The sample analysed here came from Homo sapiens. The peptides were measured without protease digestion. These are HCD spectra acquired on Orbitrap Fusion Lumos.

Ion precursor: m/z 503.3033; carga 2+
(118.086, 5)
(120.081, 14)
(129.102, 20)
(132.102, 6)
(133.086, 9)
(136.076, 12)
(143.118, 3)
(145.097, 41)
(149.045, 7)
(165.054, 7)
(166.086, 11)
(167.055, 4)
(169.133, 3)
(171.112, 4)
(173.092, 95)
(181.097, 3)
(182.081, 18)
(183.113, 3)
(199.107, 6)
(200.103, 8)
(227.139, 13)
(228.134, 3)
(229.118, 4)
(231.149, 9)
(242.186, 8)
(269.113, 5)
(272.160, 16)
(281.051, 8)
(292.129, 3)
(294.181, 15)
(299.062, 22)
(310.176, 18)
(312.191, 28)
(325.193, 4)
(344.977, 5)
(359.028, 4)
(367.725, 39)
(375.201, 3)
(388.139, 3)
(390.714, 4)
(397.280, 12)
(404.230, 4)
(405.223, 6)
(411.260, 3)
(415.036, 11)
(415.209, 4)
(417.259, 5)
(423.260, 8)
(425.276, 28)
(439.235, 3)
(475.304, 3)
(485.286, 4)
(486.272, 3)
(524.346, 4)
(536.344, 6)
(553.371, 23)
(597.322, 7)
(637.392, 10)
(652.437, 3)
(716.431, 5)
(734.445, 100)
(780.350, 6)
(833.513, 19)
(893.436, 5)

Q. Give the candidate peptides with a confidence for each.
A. TAVPTLLKY (prob. 99%)

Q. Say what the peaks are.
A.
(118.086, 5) [unassigned]
(120.081, 14) [unassigned]
(129.102, 20) [unassigned]
(132.102, 6) [unassigned]
(133.086, 9) [unassigned]
(136.076, 12) [imm. Y]
(143.118, 3) [int AV-CO]
(145.097, 41) [a(2)]
(149.045, 7) [unassigned]
(165.054, 7) [unassigned]
(166.086, 11) [unassigned]
(167.055, 4) [unassigned]
(169.133, 3) [unassigned]
(171.112, 4) [int AV]
(173.092, 95) [b(2)]
(181.097, 3) [int PT-H2O]
(182.081, 18) [y(1)]
(183.113, 3) [unassigned]
(199.107, 6) [int PT]
(200.103, 8) [unassigned]
(227.139, 13) [unassigned]
(228.134, 3) [unassigned]
(229.118, 4) [unassigned]
(231.149, 9) [unassigned]
(242.186, 8) [int LK]
(269.113, 5) [unassigned]
(272.160, 16) [b(3)]
(281.051, 8) [unassigned]
(292.129, 3) [unassigned]
(294.181, 15) [int PTL-H2O]
(299.062, 22) [unassigned]
(310.176, 18) [y(2)]
(312.191, 28) [int PTL]
(325.193, 4) [unassigned]
(344.977, 5) [unassigned]
(359.028, 4) [unassigned]
(367.725, 39) [y(6)^2]
(375.201, 3) [unassigned]
(388.139, 3) [unassigned]
(390.714, 4) [unassigned]
(397.280, 12) [unassigned]
(404.230, 4) [unassigned]
(405.223, 6) [unassigned]
(411.260, 3) [int VPTL]
(415.036, 11) [unassigned]
(415.209, 4) [unassigned]
(417.259, 5) [y(7)^2]
(423.260, 8) [y(3)]
(425.276, 28) [int PTLL]
(439.235, 3) [unassigned]
(475.304, 3) [unassigned]
(485.286, 4) [unassigned]
(486.272, 3) [unassigned]
(524.346, 4) [unassigned]
(536.344, 6) [y(4)]
(553.371, 23) [int PTLLK]
(597.322, 7) [unassigned]
(637.392, 10) [y(5)]
(652.437, 3) [unassigned]
(716.431, 5) [y(6)-H2O]
(734.445, 100) [y(6)]
(780.350, 6) [unassigned]
(833.513, 19) [y(7)]
(893.436, 5) [unassigned]